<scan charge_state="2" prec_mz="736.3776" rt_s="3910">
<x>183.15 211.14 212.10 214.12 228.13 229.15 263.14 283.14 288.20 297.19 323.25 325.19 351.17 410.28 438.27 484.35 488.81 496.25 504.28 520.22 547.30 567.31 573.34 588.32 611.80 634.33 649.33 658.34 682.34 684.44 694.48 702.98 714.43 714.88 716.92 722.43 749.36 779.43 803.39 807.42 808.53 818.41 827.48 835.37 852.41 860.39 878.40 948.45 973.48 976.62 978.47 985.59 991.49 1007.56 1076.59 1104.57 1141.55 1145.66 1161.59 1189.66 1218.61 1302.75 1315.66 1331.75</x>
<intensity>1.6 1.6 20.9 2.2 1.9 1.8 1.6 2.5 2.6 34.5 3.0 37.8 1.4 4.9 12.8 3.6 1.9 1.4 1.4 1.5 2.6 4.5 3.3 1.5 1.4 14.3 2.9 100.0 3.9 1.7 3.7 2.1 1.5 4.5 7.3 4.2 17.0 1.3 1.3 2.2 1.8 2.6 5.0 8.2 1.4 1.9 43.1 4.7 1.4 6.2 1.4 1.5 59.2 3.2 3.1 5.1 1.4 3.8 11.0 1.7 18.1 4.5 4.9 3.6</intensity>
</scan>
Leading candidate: [Carbamyl]-IPGGIIEDSC[Carbamidomethyl]VLR, 0.99
Mods: carbamylation on the N-terminus and carbamidomethylation on C10
Monoisotopic mass: 1470.7501 Da
Mass error: -6.4 ppm
Explained intensity: 70%
Source protein: T-complex protein 1 subunit gamma (CCT3, P49368)
Location: 204-216
Taxon: Homo sapiens
Neutral mass: 1470.741 Da
Peak assignments: y2 288.20; y4 547.30; y5 634.33; y6 749.36; y7 878.40; y8 991.49; y8^2+ 496.25; y9 1104.57; y10 1161.59; y11 1218.61; y12 1315.66; y12^2+ 658.34; y7-18 860.39; y8-18 973.48; y12-18^2+ 649.33; internal PGG 212.10; internal GGI 228.13; internal PGGI 325.19; internal PGGII 438.27; internal PGGIIE 567.31

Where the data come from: Derived from Homo sapiens. Sample details: strain: BT-474; material: cultured breast cancer cells; extract: full proteome, hydrophilic strong anion exchange fractionation; fraction: 8. Proteolysis: trypsin. MS2 fragmentation method: HCD.